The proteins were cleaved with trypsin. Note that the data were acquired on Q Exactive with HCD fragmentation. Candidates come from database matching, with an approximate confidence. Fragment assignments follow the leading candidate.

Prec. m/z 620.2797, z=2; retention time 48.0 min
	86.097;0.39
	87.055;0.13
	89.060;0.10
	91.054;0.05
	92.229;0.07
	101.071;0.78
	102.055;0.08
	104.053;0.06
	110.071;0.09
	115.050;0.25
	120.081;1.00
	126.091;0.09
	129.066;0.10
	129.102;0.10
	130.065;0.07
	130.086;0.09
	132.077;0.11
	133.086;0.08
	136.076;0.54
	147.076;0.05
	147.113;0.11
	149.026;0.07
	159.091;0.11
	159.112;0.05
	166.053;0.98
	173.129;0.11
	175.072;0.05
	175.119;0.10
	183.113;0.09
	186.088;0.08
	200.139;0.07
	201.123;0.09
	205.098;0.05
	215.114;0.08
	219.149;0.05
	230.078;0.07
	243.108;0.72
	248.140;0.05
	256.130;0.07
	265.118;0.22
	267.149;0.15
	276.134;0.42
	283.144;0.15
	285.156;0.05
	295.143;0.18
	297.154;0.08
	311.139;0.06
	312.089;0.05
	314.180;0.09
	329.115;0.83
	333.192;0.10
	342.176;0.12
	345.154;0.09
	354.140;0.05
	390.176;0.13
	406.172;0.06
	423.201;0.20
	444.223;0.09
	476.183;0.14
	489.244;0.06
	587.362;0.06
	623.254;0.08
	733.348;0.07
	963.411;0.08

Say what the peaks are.
166.053 [y1+]; 329.115 [y2+]; 476.183 [y3+]; 623.254 [y4+]; 115.050 [b2+]; 243.108 [b3+]; 342.176 [b4+]; 489.244 [b5+]; 102.055 [y1-CH4SO+]; 265.118 [y2-CH4SO+]; 87.055 [a2+]; 215.114 [a3+]; 314.180 [a4+]; 186.088 [GQ internal]; 248.140 [FQ-CO internal]; 267.149 [FF-CO internal]; 276.134 [FQ internal]; 283.144 [FY-CO internal]; 285.156 [GQV internal]; 295.143 [FF internal]; 311.139 [FY internal]; 423.201 [FQF internal]; 101.071 [immonium Q]; 104.053 [immonium M]; 120.081 [immonium F]; 136.076 [immonium Y]

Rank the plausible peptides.
GGQVFQFFYM[Oxidation] - very strong

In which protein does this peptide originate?
Larval serum protein 2 (Lsp2, Q24388), residues 621 to 630.

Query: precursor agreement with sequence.
From the calculated m/z, 620.2788, an error of +1.5 ppm follows.

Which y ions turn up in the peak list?
y1, y2, y3 and y4.

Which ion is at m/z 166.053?
The ion y1+ accounts for m/z 166.053: the last residue (M), charge 1+.